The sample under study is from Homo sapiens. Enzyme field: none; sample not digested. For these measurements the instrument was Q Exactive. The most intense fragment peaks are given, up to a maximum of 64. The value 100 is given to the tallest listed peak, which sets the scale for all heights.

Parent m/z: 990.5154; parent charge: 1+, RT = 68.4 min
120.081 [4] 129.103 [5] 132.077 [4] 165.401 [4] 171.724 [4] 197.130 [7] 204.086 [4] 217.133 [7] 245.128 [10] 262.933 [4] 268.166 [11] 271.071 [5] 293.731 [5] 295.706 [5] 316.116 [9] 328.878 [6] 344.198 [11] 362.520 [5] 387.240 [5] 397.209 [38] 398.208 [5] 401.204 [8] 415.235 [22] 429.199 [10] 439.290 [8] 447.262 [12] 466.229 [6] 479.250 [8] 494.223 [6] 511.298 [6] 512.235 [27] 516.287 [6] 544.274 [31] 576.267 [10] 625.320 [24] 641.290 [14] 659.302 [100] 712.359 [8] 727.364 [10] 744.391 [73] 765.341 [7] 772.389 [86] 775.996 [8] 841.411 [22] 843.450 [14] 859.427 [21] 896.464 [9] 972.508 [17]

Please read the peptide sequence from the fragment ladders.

A neutral mass of 989.508 Da follows from the precursor at m/z 990.5154 with charge 1+.

b ions read from the N-terminal end; the starting point is a proton (1.007):
b2 245.128: +244.121 = possibly F + P, or L/I + M
b3 344.198: +99.070 = V
b4 415.235: +71.037 = A
b5 544.274: +129.039 = E
b6 659.302: +115.028 = D
b7 772.389: +113.087 = L/I
b8 859.427: +87.038 = S
Gap from the last b ion to MH+ - H2O: 113.08 = L/I

Result: [244.121 Da]VAEDLSL, incomplete where a mass is shown. L is written for L/I.

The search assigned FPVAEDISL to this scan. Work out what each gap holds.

244.121 Da is FP, whose residues add up to 244.121.
Total: 989.507 Da calculated, 989.508 Da from the precursor.

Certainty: almost certain, 99%
Assignments:
843.450	y8+
245.128	b2+
344.198	b3+
415.235	b4+
544.274	b5+
659.302	b6+
772.389	b7+
859.427	b8+
641.290	b6-H2O+
841.411	b8-H2O+
217.133	a2+
387.240	a4+
744.391	a7+
972.508	precursor-H2O+
197.130	internal PV
268.166	internal PVA
316.116	internal AED
397.209	internal PVAE
429.199	internal AEDI
512.235	internal PVAED
625.320	internal PVAEDI
120.081	imm(F)